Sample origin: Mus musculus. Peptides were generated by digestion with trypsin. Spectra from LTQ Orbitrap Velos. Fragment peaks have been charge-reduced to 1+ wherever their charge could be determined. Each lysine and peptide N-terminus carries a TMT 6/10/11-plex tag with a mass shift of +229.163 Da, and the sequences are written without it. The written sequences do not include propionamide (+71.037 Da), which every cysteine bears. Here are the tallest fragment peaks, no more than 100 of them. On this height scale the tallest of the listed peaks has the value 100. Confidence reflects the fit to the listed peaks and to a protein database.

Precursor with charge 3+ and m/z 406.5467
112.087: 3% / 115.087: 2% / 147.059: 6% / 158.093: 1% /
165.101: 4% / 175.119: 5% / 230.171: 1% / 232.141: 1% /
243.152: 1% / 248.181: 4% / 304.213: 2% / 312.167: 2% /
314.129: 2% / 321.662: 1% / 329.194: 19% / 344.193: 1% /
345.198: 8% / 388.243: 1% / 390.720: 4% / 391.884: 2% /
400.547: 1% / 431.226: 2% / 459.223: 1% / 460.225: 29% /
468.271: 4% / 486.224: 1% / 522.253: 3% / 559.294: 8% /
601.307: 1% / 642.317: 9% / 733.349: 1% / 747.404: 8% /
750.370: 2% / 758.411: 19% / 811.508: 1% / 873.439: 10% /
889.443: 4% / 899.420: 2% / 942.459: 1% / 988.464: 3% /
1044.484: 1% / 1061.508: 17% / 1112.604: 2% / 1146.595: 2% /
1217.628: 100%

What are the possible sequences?
N[Deamidated]DVCRPGR (confidence 99%)

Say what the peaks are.
- 175.119: y1
- 232.141: y2
- 329.194: y3
- 165.101: y3(2+)
- 243.152: y4(2+)
- 758.411: y6
- 873.439: y7
- 345.198: b1
- 460.225: b2
- 559.294: b3
- 889.443: b5
- 158.093: y1-NH3
- 312.167: y3-NH3
- 468.271: y4-NH3
- 642.317: y5-NH3
- 321.662: y5-NH3(2+)
- 400.547: p-H2O(3+)
- 1217.628: p
- 112.087: immonium R-NH3
- 230.171: cleaved tag

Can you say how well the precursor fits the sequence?
The m/z should be 406.5468 in theory, so the error is -0.2 ppm.